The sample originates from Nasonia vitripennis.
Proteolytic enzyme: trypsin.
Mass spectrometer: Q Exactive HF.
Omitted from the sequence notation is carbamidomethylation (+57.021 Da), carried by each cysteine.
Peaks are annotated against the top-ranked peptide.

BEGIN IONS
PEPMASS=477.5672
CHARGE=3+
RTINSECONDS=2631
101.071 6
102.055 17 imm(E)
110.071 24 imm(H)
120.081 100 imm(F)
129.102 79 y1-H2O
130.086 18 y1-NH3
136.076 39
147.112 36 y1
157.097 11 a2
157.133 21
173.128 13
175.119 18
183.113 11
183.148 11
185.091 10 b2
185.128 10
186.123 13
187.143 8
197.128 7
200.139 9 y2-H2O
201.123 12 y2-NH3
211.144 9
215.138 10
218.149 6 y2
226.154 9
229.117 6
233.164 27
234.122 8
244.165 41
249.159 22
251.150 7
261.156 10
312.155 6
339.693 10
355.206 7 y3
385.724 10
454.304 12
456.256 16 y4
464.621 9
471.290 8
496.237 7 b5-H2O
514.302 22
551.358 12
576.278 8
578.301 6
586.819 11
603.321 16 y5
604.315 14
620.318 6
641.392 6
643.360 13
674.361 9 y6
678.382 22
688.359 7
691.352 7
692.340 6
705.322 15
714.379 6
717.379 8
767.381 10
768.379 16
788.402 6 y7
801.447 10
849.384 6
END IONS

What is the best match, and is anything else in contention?
#1 SPESIENAFTHAK [99%]